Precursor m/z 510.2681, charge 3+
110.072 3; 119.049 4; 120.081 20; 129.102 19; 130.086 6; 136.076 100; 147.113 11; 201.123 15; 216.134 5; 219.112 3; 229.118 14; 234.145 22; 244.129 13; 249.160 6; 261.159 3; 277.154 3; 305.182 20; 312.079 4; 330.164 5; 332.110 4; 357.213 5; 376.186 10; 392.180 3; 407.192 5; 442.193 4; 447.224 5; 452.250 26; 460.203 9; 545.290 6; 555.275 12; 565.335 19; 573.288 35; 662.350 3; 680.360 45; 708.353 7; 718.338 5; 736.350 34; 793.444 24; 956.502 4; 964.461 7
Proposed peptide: KDSELYLDLFASK, probability 0.99
PTMs: none | Monoisotopic mass: 1527.7821 Da | Mass error: +0.3 ppm | Intensity explained: 96% | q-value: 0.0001 | Taxon: Danio rerio | Residues the ladder does not order: K1-D2, S3-E4
Assigned peaks:
ion	m/z
Y immonium	136.076
y(6)	680.360
b(5)	573.288
b(6)	736.350
y(4)	452.250
y(7)	793.444
y(2)	234.145
F immonium	120.081
y(3)	305.182
y(1)-H2O	129.102
y(5)	565.335
internal LD-CO	201.123
internal LD	229.118
b(2)	244.129
b(5)-H2O	555.275
y(1)	147.113
internal DLF	376.186
b(4)	460.203
b(8)	964.461
a(6)	708.353
y(1)-NH3	130.086
internal LY-CO	249.160
a(5)	545.290
internal SEL	330.164
b(6)-H2O	718.338
internal DLFA	447.224
a(2)	216.134
b(4)-H2O	442.193
internal DSE	332.110
y(8)	956.502
y(6)-H2O	662.350
internal FA	219.112
internal LF	261.159
internal LY	277.154
internal YLD	392.180

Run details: Sample source (organism): Danio rerio. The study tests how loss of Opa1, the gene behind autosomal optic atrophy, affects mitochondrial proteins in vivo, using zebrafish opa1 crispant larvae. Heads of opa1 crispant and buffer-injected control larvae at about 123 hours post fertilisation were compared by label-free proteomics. Protein digestion was performed with trypsin. Instrument of acquisition: Q Exactive. Processing: isotope clusters collapsed and converted to charge 1; other peaks left as measured.